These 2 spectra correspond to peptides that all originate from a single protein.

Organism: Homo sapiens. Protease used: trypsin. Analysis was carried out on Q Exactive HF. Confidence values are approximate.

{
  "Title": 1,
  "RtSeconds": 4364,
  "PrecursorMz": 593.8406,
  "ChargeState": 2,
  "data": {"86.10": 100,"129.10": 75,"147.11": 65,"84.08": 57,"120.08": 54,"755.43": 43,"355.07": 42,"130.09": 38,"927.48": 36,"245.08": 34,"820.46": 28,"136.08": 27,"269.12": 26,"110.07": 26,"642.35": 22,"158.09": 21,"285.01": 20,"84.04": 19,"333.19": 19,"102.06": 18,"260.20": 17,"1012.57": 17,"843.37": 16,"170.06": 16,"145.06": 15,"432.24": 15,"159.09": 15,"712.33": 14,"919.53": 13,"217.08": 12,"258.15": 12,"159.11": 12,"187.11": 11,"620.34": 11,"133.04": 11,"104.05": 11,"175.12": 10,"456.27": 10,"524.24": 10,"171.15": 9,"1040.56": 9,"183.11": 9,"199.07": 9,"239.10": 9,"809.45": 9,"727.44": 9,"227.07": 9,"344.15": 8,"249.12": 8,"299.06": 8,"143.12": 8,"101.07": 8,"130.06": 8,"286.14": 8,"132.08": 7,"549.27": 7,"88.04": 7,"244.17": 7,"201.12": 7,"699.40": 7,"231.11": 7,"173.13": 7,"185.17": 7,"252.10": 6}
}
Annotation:
147.11,y1 +K
260.20,y2 +L
432.24,y3 +D[Carbamidomethyl]
456.27,b3 +RLW
642.35,b4 +W
755.43,b5 +L
927.48,b6 +D[Carbamidomethyl]
1040.56,b7 +L
129.10,y1-H2O
130.09,y1-NH3
727.44,a5
1012.57,a7
84.08,K-NH3 immonium
86.10,L/I immonium
159.09,W immonium
Possible sequences:
1) RLWWLD[Carbamidomethyl]LK - probable

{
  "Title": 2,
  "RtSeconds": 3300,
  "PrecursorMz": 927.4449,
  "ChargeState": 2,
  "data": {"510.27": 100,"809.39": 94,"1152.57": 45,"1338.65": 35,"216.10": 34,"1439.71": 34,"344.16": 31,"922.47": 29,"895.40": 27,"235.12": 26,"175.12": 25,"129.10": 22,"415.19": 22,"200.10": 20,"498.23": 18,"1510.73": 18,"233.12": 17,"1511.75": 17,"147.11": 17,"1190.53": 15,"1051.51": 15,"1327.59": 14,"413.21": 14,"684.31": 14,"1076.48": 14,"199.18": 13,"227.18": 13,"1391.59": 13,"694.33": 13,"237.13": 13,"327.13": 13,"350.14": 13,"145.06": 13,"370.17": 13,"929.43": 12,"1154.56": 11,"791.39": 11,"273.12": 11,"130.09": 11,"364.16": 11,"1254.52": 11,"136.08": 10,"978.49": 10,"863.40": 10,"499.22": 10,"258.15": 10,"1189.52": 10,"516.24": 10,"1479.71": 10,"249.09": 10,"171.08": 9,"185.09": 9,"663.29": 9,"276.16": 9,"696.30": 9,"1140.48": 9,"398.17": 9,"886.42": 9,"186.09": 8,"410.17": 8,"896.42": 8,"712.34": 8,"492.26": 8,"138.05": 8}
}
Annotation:
147.11,y1 +K
276.16,y2 +E
413.21,y3 +H
510.27,y4 +P
712.34,y5 +W[Oxidation]
809.39,y6 +P
922.47,y7 +L
1051.51,y8 +E
1152.57,y9 +T
1338.65,y10 +W
1439.71,y11 +T
1510.73,y12 +A
145.06,b2 +SG
216.10,b3 +A
344.16,b4 +Q
415.19,b5 +A
516.24,b6 +T
129.10,y1-H2O
130.09,y1-NH3
258.15,y2-H2O
492.26,y4-H2O
694.33,y5-H2O
791.39,y6-H2O
327.13,b4-NH3
398.17,b5-NH3
498.23,b6-H2O
684.31,b7-H2O
1327.59,b12-NH3
200.10,int. AQ
235.12,int. PH
364.16,int. PHE
663.29,int. PW[Oxidation]PHE
Possible sequences:
1) SGAQATWTELPW[Oxidation]PHEK - probable

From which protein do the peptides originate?
Hemopexin (HPX, P02790).

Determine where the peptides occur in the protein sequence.
RLWWLDLK (379-386), SGAQATWTELPWPHEK (387-402).

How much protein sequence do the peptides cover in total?
Out of 462 residues, 24; that is 5%.